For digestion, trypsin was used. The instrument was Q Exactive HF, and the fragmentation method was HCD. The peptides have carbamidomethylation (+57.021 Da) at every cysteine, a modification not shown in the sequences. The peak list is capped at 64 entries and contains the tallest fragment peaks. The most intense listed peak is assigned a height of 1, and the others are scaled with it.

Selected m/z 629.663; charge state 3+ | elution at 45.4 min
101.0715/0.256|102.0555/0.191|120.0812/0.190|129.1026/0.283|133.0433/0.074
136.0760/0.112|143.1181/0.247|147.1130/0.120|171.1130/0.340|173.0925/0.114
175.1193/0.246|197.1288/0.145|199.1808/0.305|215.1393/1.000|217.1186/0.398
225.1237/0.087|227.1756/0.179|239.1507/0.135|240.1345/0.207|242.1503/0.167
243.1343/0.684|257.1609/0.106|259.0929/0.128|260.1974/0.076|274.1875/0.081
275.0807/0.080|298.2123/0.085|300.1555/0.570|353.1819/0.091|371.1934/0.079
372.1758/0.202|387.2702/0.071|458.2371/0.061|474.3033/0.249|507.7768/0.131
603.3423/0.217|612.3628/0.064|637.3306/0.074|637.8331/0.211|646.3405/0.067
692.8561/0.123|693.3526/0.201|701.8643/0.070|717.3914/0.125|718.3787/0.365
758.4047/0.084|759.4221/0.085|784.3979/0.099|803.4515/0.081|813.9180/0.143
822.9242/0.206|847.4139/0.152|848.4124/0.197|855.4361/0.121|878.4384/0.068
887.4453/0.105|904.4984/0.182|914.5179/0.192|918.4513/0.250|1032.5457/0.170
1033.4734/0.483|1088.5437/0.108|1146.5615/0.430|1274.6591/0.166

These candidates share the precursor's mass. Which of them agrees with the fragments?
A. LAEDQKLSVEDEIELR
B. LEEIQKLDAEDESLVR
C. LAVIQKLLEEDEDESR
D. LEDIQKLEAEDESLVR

LEEIQKLDAEDESLVR, option B.

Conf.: firm
Ion assignments:
215.1393 a2
243.1343 b2
300.1555 int LDA
1033.4734 y9
1146.5615 y10
718.3787 y6
101.0715 imm. Q
918.4513 y8
474.3033 y4
175.1193 y1
603.3423 y5
637.8331 y11^2+
822.9242 y14^2+
372.1758 b3
693.3526 y12-17^2+
848.4124 b15-17^2+
102.0555 imm. E
242.1503 int IQ
1274.6591 y11
847.4139 y7
813.9180 y14-18^2+
259.0929 int EE
692.8561 y12-18^2+
257.1609 y2-17
887.4453 y15^2+
353.1819 int EIQ-18
225.1237 b2-18
758.4047 y13^2+
274.1875 y2
371.1934 int EIQ
387.2702 y3
701.8643 y12^2+
878.4384 y15-18^2+